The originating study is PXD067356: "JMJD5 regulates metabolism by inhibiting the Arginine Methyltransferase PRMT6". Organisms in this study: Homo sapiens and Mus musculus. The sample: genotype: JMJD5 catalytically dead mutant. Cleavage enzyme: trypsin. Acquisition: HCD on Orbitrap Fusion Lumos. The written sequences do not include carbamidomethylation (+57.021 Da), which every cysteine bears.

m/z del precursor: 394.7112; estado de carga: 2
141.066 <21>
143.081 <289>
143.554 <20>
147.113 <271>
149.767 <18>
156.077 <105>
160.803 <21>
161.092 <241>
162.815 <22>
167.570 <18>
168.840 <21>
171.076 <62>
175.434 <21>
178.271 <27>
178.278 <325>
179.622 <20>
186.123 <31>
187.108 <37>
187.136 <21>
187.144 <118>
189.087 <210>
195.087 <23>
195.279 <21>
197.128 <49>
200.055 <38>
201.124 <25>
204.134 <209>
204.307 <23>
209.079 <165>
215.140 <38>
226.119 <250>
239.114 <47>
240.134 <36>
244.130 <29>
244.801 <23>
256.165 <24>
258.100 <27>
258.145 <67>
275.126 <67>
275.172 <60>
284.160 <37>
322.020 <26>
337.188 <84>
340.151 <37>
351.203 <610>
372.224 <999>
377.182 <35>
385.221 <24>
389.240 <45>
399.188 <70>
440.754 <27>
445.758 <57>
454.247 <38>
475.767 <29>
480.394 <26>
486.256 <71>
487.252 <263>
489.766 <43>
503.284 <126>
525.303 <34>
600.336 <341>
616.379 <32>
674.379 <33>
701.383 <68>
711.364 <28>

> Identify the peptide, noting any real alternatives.
STLDPQK
How sure: 99%

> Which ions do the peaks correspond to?
* 372.22 = y3
* 600.34 = y5
* 147.11 = y1
* 487.25 = y4
* 226.12 = int PQ
* 161.09 = a2
* 189.09 = b2
* 187.14 = int TL-CO
* 399.19 = b4-H2O
* 701.38 = y6
* 258.15 = y2-NH3
* 171.08 = b2-H2O
* 275.17 = y2
* 197.13 = int TL-H2O
* 215.14 = int TL
* 284.16 = b3-H2O
* 244.13 = y4++